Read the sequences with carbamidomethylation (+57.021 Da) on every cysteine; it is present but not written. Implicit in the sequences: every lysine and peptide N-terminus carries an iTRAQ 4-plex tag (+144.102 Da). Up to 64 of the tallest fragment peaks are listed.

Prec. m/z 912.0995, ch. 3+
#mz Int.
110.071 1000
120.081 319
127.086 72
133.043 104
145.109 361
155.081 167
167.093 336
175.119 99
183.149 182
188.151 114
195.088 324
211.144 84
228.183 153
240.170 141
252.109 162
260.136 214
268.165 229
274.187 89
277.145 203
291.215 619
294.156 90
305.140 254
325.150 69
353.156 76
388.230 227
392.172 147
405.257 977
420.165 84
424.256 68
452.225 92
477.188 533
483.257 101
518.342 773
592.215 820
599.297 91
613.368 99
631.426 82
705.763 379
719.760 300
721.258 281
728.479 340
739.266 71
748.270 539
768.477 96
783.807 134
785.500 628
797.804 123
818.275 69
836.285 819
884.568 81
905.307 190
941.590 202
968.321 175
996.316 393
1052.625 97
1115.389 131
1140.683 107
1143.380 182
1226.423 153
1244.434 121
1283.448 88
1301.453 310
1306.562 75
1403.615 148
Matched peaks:
- imm(H), 110.071
- imm(F), 120.081
- GP-CO internal, 127.086
- imm(C(cam)), 133.043
- cleaved tag, 145.109
- GP internal, 155.081
- GH-CO internal, 167.093
- PI-CO internal, 183.149
- GH internal, 195.088
- PI internal, 211.144
- GHG internal, 252.109
- GPI internal, 268.165
- y1-NH3, 274.187
- a1, 277.145
- y1, 291.215
- HGV internal, 294.156
- b1, 305.140
- TGHG internal, 353.156
- y2-NH3, 388.230
- y2, 405.257
- b3, 477.188
- y3, 518.342
- b4, 592.215
- y4, 631.426
- b11++, 719.760
- b5, 721.258
- y5, 728.479
- b12-H2O++, 739.266
- b12++, 748.270
- y6-NH3, 768.477
- y6, 785.500
- b13++, 797.804
- b6-H2O, 818.275
- b6, 836.285
- y7, 884.568
- y8, 941.590
- a7, 968.321
- b7, 996.316
- y9-NH3, 1052.625
- a8, 1115.389
- y10, 1140.683
- b8, 1143.380
- b9-H2O, 1226.423
- b9, 1244.434
- b10-H2O, 1283.448
- b10, 1301.453
Candidate peptides: {"CGDDEDCFTGHGVAQGVGPIINK": "high, 99%"}
PTMs: only the fixed ones
Elemental formula: C109[13C]6H180N32[15N]2O39S2
Calculated monoisotopic mass: 2733.2730 Da
Matched intensity: 85%
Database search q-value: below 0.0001
Protein: Sperm acrosome membrane-associated protein 4 (Spaca4, Q80ZQ0)
Stretches of unproven order: G2-D3, A14-Q15

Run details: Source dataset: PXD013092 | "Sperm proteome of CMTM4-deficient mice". Species of origin: Mus musculus. The proteins underwent trypsin digestion. The data come from Q Exactive.